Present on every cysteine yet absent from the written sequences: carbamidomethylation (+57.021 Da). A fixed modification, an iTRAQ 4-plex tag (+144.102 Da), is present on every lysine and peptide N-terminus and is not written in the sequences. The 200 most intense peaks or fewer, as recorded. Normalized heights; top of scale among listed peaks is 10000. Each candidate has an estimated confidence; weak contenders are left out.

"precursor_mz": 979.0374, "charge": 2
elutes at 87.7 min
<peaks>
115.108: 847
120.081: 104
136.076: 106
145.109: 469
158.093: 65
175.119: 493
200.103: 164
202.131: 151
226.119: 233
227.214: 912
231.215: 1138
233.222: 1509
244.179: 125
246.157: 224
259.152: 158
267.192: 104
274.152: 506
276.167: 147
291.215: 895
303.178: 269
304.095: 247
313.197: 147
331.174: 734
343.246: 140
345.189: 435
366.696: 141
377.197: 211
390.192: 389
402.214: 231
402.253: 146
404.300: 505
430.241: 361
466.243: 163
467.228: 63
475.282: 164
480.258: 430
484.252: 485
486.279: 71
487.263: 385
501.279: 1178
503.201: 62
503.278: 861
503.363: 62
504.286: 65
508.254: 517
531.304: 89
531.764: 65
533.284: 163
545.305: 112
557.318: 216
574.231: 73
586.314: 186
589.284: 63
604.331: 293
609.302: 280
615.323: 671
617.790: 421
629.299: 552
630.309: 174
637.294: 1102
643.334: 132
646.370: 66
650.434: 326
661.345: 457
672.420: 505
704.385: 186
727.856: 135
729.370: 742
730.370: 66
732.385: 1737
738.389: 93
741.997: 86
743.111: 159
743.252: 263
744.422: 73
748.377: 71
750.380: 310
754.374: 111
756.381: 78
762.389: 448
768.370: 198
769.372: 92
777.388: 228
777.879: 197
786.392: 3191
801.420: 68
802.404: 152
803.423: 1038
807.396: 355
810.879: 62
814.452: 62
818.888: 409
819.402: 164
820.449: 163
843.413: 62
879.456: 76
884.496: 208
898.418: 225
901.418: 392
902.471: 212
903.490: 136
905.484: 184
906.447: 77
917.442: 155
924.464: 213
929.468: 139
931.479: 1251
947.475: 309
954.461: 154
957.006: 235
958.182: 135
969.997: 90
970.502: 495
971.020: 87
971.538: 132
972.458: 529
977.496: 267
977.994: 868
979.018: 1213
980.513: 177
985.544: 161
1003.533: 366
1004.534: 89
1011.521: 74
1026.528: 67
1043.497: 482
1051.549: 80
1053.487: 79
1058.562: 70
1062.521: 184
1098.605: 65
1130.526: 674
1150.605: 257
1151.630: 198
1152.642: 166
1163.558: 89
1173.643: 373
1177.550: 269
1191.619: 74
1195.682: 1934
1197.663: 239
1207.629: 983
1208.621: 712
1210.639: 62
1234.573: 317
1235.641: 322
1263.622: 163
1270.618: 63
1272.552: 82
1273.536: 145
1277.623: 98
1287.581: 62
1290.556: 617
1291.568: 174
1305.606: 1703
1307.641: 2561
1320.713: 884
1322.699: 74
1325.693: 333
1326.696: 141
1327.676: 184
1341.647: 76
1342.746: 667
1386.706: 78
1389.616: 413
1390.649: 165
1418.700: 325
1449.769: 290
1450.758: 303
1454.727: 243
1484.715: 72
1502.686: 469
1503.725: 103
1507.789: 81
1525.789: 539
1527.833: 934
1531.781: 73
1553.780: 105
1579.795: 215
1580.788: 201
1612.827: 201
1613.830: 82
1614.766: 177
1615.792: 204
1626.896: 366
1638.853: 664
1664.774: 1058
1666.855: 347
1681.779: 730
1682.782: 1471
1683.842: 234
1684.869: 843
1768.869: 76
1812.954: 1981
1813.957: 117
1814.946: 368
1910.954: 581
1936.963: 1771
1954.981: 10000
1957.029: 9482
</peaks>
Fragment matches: reporter ion at 115.108; immonium F at 120.081; tag ion at 145.109; b1 at 202.131; y1 at 291.215; a2 at 303.178; b2 at 331.174; y2 at 404.300; b3 at 430.241; b4 at 487.263; y3 at 503.363; b5 at 615.323; y4 at 650.434; b6 at 762.389; y6 at 884.496; y7 at 985.544; y9 at 1195.682; b11 at 1307.641; y10 at 1342.746; y12 at 1527.833; b13 at 1553.780; y13 at 1626.896; a14 at 1638.853; b14 at 1666.855
Best match: GEVGQFPITPDFVLK plus a sodium ion in place of a proton (+21.982 Da), site not determined (uncertain)

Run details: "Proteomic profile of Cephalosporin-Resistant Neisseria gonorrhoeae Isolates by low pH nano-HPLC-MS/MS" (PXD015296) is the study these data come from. Sampled organism(s): Neisseria gonorrhoeae. The study compares the whole-cell proteomes of three extended-spectrum cephalosporin-resistant Neisseria gonorrhoeae clinical isolates with the susceptible reference strain ATCC 49226 to explore resistance mechanisms. All four strains were labelled with iTRAQ 4plex, mixed, and fractionated by high-pH reversed-phase chromatography before low-pH nano-LC-MS/MS. Sample details: material: cells; medium: GC agar; time: 20 h growth; extract: whole-cell lysate, tryptic peptides; itraq channels: reference strain ATCC 49226 (114) and three cephalosporin-resistant clinical isolates (115, 116, 117). For digestion, trypsin was used. Run on Q Exactive.